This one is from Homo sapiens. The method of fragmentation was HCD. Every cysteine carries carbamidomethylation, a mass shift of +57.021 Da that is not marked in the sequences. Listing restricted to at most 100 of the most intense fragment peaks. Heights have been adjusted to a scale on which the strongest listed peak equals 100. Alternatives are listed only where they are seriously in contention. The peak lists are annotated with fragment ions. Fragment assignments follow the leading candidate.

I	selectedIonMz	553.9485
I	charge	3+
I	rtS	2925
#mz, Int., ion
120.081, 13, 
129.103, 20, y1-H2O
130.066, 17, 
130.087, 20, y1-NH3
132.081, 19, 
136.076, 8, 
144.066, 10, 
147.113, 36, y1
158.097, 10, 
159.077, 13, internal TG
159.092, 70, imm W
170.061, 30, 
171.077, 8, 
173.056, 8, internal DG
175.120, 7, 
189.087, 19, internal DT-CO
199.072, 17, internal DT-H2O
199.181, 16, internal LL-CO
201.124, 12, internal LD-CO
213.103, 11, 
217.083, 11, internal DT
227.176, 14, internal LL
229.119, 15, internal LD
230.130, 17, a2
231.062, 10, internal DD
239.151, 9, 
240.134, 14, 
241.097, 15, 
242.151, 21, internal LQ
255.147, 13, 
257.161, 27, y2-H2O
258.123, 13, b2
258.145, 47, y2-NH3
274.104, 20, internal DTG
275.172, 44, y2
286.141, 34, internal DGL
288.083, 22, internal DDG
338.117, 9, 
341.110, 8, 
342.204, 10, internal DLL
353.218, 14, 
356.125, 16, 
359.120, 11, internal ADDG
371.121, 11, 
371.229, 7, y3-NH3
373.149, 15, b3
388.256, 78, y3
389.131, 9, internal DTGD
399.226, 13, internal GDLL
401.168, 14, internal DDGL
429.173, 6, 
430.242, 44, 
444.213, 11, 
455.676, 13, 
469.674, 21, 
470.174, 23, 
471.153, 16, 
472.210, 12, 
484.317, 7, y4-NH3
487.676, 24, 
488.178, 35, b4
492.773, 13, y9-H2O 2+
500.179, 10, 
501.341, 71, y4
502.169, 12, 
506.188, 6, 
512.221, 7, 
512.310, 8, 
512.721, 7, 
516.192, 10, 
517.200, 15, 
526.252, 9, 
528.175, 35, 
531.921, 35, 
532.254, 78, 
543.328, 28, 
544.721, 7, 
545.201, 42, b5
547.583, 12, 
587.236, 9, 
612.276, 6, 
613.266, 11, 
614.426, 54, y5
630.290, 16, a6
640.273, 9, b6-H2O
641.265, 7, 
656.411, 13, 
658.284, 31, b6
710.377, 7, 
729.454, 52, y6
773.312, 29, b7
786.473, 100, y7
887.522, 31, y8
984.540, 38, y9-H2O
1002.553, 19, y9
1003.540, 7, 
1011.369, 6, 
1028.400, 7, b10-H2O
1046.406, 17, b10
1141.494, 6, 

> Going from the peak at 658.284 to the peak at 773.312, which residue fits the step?
Difference 115.028, in line with aspartate (D) (residue mass 115.027).

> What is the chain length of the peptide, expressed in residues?
Residue count: 15.

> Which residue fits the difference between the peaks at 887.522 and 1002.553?
The residue matching the gap of 115.031 is aspartate (D), residue mass 115.027.

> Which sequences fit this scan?
1. WADDGLDTGDLLLQK (confidence 0.99)

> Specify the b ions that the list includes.
b2, b3, b4, b5, b6, b7 and b10.

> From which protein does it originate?
Cytosolic 10-formyltetrahydrofolate dehydrogenase (ALDH1L1, O75891), residues 136 to 150.